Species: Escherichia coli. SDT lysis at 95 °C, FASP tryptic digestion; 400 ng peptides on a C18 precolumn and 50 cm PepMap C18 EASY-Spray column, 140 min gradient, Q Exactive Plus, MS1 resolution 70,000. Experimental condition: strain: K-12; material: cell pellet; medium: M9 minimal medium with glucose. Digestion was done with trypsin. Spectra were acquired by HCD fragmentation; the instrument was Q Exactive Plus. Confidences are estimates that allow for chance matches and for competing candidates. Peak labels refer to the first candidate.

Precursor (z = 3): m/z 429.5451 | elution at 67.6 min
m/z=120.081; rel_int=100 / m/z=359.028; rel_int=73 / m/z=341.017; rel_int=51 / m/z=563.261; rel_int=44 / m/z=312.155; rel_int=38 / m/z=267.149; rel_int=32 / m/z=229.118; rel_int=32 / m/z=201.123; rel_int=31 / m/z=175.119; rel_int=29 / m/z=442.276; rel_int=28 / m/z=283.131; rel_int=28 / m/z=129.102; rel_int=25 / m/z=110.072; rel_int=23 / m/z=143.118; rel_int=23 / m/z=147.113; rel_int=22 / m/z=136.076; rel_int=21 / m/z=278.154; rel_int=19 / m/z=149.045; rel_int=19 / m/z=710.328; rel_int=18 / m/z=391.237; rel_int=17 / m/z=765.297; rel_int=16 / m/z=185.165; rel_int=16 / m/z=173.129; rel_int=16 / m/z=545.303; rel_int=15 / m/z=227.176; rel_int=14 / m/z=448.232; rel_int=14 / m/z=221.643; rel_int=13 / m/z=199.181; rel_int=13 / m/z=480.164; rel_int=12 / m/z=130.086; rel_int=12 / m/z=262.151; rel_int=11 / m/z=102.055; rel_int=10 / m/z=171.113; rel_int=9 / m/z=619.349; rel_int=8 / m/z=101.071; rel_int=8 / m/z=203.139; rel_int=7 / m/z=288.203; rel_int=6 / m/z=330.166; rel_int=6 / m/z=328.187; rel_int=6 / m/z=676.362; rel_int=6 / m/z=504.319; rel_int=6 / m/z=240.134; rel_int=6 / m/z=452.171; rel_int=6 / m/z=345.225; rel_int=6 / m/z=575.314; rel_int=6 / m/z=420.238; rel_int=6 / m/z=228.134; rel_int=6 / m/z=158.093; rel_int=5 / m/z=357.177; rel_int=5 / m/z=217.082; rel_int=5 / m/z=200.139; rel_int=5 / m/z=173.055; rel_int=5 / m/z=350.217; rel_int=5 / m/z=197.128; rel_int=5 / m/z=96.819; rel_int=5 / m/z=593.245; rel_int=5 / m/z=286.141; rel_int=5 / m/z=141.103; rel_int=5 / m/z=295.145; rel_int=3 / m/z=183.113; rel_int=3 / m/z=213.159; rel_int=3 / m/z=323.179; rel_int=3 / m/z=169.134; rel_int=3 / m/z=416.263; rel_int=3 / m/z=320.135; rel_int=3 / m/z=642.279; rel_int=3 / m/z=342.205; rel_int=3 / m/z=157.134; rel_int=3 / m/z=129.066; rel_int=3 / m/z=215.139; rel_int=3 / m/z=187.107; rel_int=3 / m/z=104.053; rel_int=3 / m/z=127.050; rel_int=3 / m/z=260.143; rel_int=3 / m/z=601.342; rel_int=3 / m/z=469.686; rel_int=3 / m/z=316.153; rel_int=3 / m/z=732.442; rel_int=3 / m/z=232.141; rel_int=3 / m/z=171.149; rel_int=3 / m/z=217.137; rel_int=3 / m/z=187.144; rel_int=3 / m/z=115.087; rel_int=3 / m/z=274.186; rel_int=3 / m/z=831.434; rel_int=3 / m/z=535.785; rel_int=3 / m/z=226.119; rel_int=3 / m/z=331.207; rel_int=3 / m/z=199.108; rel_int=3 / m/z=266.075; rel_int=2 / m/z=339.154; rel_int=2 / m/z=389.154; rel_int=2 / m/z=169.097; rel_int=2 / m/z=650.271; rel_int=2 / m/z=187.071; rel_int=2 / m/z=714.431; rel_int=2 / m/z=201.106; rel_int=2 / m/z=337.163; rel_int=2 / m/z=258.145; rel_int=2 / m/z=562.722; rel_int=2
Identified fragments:
147.113 → y1 +K
278.154 → y2 +M
391.237 → y3 +L
504.319 → y4 +L
619.349 → y5 +D
129.102 → y1-H2O
130.086 → y1-NH3
260.143 → y2-H2O
601.342 → y5-H2O
320.135 → b3-H2O
480.164 → b4-H2O
593.245 → b5-H2O
650.271 → b6-H2O
765.297 → b7-H2O
102.055 → a1
104.053 → imm M
110.072 → imm H
Likeliest peptide: EAHC(cam)LGDLLMK, 99%
Modifications: carbamidomethylation on C4; Molecular formula: C54H91N15O17S2; Calculated mass: 1285.6159 Da; Precursor mass error: -1.9 ppm; Explained intensity: 17%; Order taken from the database: E1-G6